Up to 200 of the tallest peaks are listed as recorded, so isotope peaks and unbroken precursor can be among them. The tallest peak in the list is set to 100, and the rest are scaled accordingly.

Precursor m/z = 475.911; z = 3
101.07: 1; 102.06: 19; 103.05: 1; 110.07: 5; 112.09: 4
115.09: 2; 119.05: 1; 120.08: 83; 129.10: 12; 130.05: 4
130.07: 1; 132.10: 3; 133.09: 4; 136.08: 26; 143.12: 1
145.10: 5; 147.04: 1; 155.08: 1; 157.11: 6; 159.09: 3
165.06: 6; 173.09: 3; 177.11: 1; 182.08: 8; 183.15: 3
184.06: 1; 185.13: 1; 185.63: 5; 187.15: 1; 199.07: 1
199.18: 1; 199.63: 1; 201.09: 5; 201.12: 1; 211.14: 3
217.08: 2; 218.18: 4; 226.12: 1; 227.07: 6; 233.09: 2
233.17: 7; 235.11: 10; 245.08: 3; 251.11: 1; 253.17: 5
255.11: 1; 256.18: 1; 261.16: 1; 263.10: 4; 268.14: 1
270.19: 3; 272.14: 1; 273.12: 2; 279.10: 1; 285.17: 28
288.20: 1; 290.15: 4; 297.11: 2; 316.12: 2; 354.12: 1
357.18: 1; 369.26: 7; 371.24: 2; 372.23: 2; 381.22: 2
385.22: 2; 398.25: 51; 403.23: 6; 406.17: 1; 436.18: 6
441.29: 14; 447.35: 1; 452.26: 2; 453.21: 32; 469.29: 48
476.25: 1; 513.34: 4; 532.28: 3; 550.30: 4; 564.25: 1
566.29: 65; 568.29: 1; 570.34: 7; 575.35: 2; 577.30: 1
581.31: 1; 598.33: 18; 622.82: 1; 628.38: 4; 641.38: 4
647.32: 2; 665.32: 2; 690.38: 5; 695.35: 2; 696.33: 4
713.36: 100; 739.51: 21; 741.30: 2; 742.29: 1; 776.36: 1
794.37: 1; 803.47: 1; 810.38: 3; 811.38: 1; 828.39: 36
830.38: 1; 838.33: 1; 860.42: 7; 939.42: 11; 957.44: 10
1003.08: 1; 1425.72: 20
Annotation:
182.08	y1 +Y
297.11	y2 +D
453.21	y3 +R
566.29	y4 +L
828.39	y6 +DF
957.44	y7 +E
285.17	b2 +RQ
398.25	b3 +L
199.63	b3 2+
469.29	b4 +A
598.33	b5 +E
713.36	b6 +D
357.18	b6 2+
860.42	b7 +F
622.82	b10 2+ +LRD
279.10	y2-H2O
436.18	y3-NH3
810.38	y6-H2O
939.42	y7-H2O
268.14	b2-NH3
381.22	b3-NH3
452.26	b4-NH3
581.31	b5-NH3
695.35	b6-H2O
696.33	b6-NH3
441.29	a4
570.34	a5
173.09	int. AE-CO
185.13	int. LA
201.09	int. AE
217.08	int. ED-CO
227.07	int. ED-H2O
233.17	int. FL-CO
235.11	int. DF-CO
245.08	int. ED
261.16	int. FL
263.10	int. DF
270.19	int. LR
272.14	int. RD
316.12	int. AED
101.07	Q immonium
102.06	E immonium
112.09	R-NH3 immonium
120.08	F immonium
136.08	Y immonium
811.38	y6-H2O isotope
Peptide call: RQLAEDFLRDY (prob. 99%)
Modified residues: none
Theoretical neutral mass: 1424.7048 Da
Matched intensity: 76%
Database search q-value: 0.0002
From protein: Probable ATP-dependent RNA helicase DDX17 (DDX17, Q92841)
Order taken from the database: R1-Q2

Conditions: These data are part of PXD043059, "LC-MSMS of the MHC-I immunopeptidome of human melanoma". Taxon: Homo sapiens. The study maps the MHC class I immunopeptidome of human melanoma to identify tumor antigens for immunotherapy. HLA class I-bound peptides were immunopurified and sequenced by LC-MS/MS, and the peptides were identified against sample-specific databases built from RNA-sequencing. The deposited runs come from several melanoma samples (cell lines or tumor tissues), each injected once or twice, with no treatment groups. The peptides were not produced by a protease digestion step. Spectra were acquired on orbitrap.